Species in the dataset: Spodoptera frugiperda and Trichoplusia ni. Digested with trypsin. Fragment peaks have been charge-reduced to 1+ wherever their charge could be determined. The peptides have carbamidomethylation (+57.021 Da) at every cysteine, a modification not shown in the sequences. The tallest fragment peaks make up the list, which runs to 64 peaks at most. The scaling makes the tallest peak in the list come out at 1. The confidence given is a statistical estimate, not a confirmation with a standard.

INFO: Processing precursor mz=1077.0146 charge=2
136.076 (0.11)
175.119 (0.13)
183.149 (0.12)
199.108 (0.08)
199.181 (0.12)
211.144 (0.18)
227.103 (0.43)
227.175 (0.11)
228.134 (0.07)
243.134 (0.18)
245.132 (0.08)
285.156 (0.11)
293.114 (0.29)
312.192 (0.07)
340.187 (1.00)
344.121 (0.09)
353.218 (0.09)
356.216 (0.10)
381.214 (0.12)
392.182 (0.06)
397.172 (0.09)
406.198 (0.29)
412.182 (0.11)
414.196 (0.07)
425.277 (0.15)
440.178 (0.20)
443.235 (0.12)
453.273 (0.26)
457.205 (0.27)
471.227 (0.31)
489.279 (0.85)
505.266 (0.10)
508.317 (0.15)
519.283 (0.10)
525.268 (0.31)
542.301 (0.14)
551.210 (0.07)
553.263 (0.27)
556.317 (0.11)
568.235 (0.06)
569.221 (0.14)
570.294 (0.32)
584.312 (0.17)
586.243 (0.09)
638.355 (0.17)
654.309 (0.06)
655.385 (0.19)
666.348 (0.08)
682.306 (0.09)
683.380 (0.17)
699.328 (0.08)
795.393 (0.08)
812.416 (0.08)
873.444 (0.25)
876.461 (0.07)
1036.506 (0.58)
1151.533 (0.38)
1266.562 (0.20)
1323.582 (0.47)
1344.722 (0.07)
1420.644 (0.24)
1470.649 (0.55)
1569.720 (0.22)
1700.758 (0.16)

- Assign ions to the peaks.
  136.076 = immonium Y, 175.119 = y1, 183.149 = a2, 199.108 = int(PT), 211.144 = b2, 227.103 = int(PE), 243.134 = int(EL), 245.132 = int(LM), 312.192 = a3, 340.187 = b3, 425.277 = a4, 453.273 = b4, 471.227 = int(PELM), 489.279 = y5, 556.317 = a5, 570.294 = int(PELMV), 584.312 = b5, 655.385 = a6, 683.380 = b6, 873.444 = y9, 1036.506 = y10, 1151.533 = y11, 1266.562 = y12, 1323.582 = y13, 1470.649 = y14, 1569.720 = y15, 1700.758 = y16

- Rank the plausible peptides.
  LPELMVFGN[Deamidated]DYPTADGTGVR
P(correct): 99%

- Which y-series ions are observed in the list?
  y1, y5, y9, y10, y11, y12, y13, y14, y15 and y16.

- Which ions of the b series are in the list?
  b2, b3, b4, b5 and b6.

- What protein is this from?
  UDP-glucose 4-epimerase (LOC118277511, A0A9R0EYD9, Spodoptera frugiperda), residues 235 to 254 (shared; other genes: 1).